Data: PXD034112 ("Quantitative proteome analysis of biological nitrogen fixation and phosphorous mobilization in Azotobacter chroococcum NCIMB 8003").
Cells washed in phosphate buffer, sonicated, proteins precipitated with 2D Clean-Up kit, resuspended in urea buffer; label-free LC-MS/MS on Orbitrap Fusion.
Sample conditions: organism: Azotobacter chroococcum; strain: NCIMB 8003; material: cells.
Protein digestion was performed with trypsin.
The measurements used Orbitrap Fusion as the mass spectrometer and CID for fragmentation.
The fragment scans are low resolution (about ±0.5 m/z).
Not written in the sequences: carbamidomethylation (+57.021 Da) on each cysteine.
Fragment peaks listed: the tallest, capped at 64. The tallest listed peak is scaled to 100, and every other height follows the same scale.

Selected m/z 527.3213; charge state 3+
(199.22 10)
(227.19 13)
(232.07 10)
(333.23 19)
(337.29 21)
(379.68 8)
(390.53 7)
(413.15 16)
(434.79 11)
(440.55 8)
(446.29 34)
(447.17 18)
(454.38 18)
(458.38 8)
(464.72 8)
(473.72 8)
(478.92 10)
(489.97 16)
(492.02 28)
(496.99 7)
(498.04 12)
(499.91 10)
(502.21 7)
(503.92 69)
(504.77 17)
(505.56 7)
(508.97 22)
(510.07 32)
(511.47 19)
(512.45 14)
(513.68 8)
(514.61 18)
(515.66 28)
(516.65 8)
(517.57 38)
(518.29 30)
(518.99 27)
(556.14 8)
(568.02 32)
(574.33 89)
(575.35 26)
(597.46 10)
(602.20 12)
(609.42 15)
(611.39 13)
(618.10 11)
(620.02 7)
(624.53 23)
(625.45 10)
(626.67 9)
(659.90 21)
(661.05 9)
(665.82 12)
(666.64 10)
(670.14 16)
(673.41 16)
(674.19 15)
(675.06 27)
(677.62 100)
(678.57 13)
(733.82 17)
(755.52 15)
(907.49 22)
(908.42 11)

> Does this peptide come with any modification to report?
The answer is no.

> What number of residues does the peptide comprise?
Length: 16 residues.

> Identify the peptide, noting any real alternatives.
LLDARAPGIVGAITGR
Conf.: 99%
Close rivals: n/a

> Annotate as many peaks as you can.
232.07 y2, 333.23 y3, 446.29 y4, 574.33 y6, 673.41 y7, 620.02 y13^2, 677.62 y14^2, 227.19 b2, 907.49 b9, 454.38 b9^2, 503.92 b10^2, 568.02 b12^2, 624.53 b13^2, 675.06 b14^2, 199.22 a2, 575.35 y6 iso1, 908.42 b9 iso1

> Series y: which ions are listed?
y2, y3, y4, y6, y7, y13 and y14.

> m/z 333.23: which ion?
The ion y3 gives the peak at m/z 333.23; it corresponds to the last 3 residues (TGR), charge 1+.

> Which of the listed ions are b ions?
b2, b9, b10, b12, b13 and b14.

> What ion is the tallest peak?
The peak at m/z 677.62 comes from y14^2, that is, the last 14 residues (DARAPGIVGAITGR), charge 2+.